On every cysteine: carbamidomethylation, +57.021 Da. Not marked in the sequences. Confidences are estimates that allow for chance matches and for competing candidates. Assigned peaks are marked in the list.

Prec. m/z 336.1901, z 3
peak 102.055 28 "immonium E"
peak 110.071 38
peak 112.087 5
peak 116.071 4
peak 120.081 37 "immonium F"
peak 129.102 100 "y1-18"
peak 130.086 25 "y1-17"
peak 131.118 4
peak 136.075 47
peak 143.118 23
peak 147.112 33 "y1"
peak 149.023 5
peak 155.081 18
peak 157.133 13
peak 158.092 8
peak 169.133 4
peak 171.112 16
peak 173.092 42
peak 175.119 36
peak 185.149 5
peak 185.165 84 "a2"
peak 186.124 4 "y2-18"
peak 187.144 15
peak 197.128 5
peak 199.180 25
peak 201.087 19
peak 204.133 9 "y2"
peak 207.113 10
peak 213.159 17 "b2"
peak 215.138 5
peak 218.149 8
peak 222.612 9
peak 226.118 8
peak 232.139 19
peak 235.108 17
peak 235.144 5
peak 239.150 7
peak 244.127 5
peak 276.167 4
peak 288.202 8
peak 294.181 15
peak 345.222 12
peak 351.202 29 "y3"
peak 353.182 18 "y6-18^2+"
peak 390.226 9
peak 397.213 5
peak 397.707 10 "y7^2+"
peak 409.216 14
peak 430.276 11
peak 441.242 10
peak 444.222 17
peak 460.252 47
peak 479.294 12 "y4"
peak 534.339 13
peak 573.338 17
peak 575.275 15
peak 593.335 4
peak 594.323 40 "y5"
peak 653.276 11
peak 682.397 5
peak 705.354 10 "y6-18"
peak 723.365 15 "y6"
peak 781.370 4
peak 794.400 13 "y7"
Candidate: LVAEN[Deamidated]KFGK [very high]
Modified residues: deamidation on N5; Formula: C46H75N11O14; Precursor error: -1.0 ppm; Explained intensity: 43%; Cleavages seen: 7 of 8; Precursor neutral mass: 1005.548 Da; Order not shown by the fragments: L1-V2

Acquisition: The specimen is from Homo sapiens. Experimental condition: material: ejaculated spermatozoa. The proteins had been digested by trypsin. Dissociation method: HCD.